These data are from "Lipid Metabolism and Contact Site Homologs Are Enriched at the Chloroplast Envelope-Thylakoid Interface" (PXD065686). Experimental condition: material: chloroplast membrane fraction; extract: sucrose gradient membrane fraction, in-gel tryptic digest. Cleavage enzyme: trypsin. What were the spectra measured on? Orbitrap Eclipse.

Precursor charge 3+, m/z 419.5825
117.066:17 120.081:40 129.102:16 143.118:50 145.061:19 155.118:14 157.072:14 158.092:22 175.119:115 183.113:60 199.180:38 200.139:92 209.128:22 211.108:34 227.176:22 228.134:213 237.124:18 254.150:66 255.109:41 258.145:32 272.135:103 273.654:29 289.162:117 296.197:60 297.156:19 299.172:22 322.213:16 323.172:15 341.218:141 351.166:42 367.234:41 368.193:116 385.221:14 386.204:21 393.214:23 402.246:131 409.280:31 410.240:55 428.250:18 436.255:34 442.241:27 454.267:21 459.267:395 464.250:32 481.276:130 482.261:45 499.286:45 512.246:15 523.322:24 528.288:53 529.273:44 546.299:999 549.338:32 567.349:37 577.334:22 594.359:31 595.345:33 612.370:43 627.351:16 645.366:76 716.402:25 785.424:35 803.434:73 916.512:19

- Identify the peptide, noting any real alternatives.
  LNLLSAVSGLNR - near certain, 99%

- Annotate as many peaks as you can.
  internal SG-CO at 117.07, internal SG at 145.06, y1-NH3 at 158.09, y1 at 175.12, internal LL-CO at 199.18, a2 at 200.14, b2-NH3 at 211.11, internal LL at 227.18, b2 at 228.13, internal SAV at 258.15, y2-NH3 at 272.14, y5++ at 273.65, y2 at 289.16, b3 at 341.22, y3-NH3 at 385.22, y8-H2O++ at 393.21, y3 at 402.25, internal NLLS at 428.25, y4-NH3 at 442.24, y4 at 459.27, b5-H2O at 523.32, y5-H2O at 528.29, y5-NH3 at 529.27, y5 at 546.30, b6-H2O at 594.36, b6-NH3 at 595.35, b6 at 612.37, y6-H2O at 627.35, y6 at 645.37, y7 at 716.40, y8-H2O at 785.42, y8 at 803.43, y9 at 916.51

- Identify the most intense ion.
  Assignment for m/z 546.299: y5, i.e. the last 5 residues (SGLNR), charge 1+.

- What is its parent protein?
  Plastid-lipid-associated protein 6 (KIW84_063637, A0A9D5A532, Pisum sativum), residues 77 to 88.

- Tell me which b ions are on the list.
  b2, b3 and b6.

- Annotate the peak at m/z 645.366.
  m/z 645.366, ion y6, the last 6 residues (VSGLNR), charge 1+.